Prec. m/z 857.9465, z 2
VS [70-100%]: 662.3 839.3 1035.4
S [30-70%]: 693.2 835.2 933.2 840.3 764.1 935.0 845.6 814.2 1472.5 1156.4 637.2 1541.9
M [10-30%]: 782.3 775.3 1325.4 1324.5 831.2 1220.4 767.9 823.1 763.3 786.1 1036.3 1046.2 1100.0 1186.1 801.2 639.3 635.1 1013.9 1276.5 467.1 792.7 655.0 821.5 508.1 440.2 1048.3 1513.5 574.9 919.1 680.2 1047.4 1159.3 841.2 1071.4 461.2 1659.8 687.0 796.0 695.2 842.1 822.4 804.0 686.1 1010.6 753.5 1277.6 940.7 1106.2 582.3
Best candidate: (pyro)-QDLIESLGTIAQSGTAK
Confidence in the match: 90%
Other candidates: none
PTMs: cyclisation to pyroglutamate on the N-terminus
Elemental formula: C73H123N19O28
Precursor error: -0.0 ppm
Intensity explained: 28%
Bonds covered: 5 of 16
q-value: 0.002
Measured neutral mass: 1713.878 Da
Peak annotations: y10++ = 467.1; b5+ = 582.3; y7+ = 662.3; y8+ = 775.3; b7+ = 782.3; b8+ = 839.3; b8+ 13C = 840.3; y10+ = 933.2; b10-H2O+ = 1035.4; b10-H2O+ 13C = 1036.3

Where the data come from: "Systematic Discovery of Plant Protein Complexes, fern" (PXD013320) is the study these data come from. Species: Ceratopteris richardii. The digestion used trypsin. These spectra were measured on Orbitrap Fusion. MS2 resolution: low (0.5 m/z tolerance).